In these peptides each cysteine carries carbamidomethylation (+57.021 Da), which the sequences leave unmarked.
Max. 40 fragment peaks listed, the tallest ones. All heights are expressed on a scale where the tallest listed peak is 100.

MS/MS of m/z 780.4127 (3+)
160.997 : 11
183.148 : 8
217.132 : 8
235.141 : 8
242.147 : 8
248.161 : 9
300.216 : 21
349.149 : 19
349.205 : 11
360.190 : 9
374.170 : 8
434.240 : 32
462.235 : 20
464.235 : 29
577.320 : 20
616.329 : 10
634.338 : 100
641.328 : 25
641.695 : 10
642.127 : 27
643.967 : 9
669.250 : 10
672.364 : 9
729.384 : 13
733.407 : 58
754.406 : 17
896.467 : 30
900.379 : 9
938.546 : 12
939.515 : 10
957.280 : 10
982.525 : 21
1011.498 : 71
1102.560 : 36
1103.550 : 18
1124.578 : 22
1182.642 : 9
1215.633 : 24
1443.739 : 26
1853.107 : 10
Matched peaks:
- b3, 242.147
- y2, 248.161
- int. GAGY, 349.149
- y3, 349.205
- int. PFE, 374.170
- a5, 434.240
- b5, 462.235
- y4, 464.235
- y5, 577.320
- y6-H2O, 616.329
- y6, 634.338
- int. PLGPFE, 641.328
- b7, 672.364
- b8, 729.384
- y7, 733.407
- y8, 896.467
- y17^2, 939.515
- y9, 1011.498
- b11, 1102.560
- y10, 1124.578
- b12, 1215.633
- b14, 1443.739
Possible peptides:
#1 LGAGYPLGPFELLDYVGLDTTK (confidence 0.99)
Intensity explained: 72%
Backbone bonds with an ion: 14 of 21
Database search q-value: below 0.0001
Measured neutral mass: 2338.216 Da
Stretches of unproven order: L1-A3, G4-Y5, P6-L7, P9-E11, T21-K22

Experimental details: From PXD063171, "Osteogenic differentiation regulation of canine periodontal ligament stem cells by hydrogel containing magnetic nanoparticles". Source species: Canis lupus lupus. Experimental condition: material: periodontal ligament stem cells. The peptides result from digestion with trypsin. Data acquired on Q Exactive.